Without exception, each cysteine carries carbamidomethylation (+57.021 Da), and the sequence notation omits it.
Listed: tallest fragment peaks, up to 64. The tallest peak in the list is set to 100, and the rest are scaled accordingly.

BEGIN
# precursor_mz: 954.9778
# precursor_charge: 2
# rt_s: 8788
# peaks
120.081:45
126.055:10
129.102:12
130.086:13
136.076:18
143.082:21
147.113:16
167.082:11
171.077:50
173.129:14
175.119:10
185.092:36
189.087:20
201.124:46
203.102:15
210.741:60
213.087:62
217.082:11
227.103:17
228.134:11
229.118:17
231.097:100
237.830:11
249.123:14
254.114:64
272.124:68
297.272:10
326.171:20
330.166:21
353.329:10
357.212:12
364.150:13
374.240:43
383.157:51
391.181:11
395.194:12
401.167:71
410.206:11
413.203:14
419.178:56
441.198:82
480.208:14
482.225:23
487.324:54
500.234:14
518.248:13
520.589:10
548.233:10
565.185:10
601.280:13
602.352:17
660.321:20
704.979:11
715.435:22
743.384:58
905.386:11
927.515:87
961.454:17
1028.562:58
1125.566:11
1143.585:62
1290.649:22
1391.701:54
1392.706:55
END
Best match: STTEVTFDTPDLDINLK
Confidence in the match: 99%
Runners-up: none close
Mods: none; Chemical formula: C83H133N19O32; Monoisotopic mass: 1907.9364 Da; Precursor mass error: +2.4 ppm; Matched intensity: 73%; From protein: Integrin alpha-6 (ITGA6, P23229); Position in protein: 795-811; Protein's organism: Homo sapiens; Neutral mass: 1907.941 Da; Specificity: one end was not made by the enzyme; Residues whose order the peaks leave open: S1-T2, T3-E4, P10-D11, N15-L16
Explained peaks: 147.11 -> y1, 374.24 -> y3, 487.32 -> y4, 602.35 -> y5, 715.44 -> y6, 927.52 -> y8, 1028.56 -> y9, 1143.59 -> y10, 1290.65 -> y11, 1391.70 -> y12, 189.09 -> b2, 419.18 -> b4, 518.25 -> b5, 129.10 -> y1-H2O, 130.09 -> y1-NH3, 357.21 -> y3-NH3, 1125.57 -> y10-H2O, 171.08 -> b2-H2O, 272.12 -> b3-H2O, 401.17 -> b4-H2O, 500.23 -> b5-H2O, 601.28 -> b6-H2O, 391.18 -> a4, 173.13 -> internal VT-CO, 185.09 -> internal PD-CO, 201.12 -> internal VT, 203.10 -> internal TT, 213.09 -> internal PD, 217.08 -> internal DT, 228.13 -> internal IN, 229.12 -> internal EV, 231.10 -> internal TE, 249.12 -> internal TF, 326.17 -> internal PDL, 330.17 -> internal TEV, 364.15 -> internal TFD, 441.20 -> internal PDLD, 120.08 -> Imm-F, 1392.71 -> y12+i

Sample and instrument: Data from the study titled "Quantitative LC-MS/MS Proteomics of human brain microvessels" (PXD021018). organism=Homo sapiens. The sample: material: brain microvessels; extract: tryptic peptides (FASP). Protein digestion was performed with trypsin. Fragmentation: HCD; instrument: Q Exactive HF.